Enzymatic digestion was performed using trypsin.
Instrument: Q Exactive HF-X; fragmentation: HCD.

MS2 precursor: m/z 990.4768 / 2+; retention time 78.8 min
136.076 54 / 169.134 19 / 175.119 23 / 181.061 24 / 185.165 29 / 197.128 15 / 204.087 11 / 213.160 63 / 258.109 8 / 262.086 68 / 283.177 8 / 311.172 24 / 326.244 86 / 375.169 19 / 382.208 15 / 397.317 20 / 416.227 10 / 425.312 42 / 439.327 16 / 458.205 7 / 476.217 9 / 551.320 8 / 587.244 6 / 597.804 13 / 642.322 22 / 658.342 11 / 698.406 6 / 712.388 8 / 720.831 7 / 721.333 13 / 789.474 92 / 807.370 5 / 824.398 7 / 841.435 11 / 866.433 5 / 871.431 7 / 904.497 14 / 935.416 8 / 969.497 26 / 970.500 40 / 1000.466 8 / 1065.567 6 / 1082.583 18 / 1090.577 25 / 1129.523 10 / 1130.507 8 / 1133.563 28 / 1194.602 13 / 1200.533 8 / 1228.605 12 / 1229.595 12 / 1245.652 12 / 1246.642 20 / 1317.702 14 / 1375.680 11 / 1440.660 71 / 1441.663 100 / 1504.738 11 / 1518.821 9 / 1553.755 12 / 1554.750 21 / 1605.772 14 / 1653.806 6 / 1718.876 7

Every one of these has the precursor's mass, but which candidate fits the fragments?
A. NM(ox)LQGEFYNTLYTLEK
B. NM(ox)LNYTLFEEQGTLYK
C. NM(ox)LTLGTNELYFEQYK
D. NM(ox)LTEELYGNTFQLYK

Result: D, NM(ox)LTEELYGNTFQLYK. Series b and y, matched ions: 4 for A, 4 for B, 6 for C and 11 for D.

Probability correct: 99%
Annotation: {"136.076": "immonium Y", "262.086": "b2", "311.172": "b3-64", "375.169": "b3", "458.205": "b4-18", "476.217": "b4", "551.320": "y4", "587.244": "b5-18", "970.500": "y8", "1133.563": "y9", "1246.642": "y10", "1375.680": "y11", "1504.738": "y12", "1605.772": "y13", "1718.876": "y14"}
Probable co-eluting peptide: LVLVLPDVEEQTPESPGR (2+), giving y1 175.119, b2 213.160, b3 326.244, y4 416.227, b4 425.312, y6 642.322, y8 871.431, y9 1000.466, y13 1440.660, y14 1553.755